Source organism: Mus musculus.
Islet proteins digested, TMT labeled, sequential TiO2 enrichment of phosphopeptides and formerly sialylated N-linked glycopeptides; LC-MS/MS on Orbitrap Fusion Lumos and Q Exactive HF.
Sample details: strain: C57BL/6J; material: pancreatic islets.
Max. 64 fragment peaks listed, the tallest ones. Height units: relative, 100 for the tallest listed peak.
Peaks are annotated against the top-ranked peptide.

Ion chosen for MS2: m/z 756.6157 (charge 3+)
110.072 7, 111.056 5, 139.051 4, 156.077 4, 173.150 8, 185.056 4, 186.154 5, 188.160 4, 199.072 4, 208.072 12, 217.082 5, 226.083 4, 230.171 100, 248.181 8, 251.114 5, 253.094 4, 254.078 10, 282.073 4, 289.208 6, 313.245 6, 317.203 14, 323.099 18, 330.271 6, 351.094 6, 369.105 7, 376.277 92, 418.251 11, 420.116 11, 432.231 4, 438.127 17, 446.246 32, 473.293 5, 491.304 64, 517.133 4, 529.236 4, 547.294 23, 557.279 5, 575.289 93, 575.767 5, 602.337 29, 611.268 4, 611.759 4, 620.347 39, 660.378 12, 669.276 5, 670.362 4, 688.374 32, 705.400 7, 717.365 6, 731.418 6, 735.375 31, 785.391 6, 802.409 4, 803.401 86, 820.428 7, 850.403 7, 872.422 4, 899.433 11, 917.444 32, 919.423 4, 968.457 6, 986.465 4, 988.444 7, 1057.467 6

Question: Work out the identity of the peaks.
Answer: 230.171 cleaved tag, 289.208 a1, 317.203 b1, 376.277 y1, 418.251 a2, 446.246 b2, 473.293 y2-H2O, 491.304 y2, 547.294 a3, 557.279 b3-H2O, 575.289 b3, 602.337 y3-H2O, 620.347 y3, 660.378 a4, 670.362 b4-H2O, 688.374 b4, 717.365 y4-H2O, 735.375 y4, 785.391 b5-H2O, 803.401 b5, 850.403 y5, 899.433 b6-H2O, 917.444 b6, 919.423 y6-H3PO4, 986.465 b7-H3PO4

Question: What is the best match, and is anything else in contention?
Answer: (+229.16)-SEELDNS(+79.97)S(+79.97)S(+79.97)DDEDK(+229.16)
Certainty: 99%
Could also be: none

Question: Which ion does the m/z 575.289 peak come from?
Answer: Ion: b3. m/z: 575.289. Corresponds to the first 3 residues (SEE), charge 1+.

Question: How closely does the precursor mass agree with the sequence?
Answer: The deviation from the calculated m/z of 756.6143 is +1.9 ppm.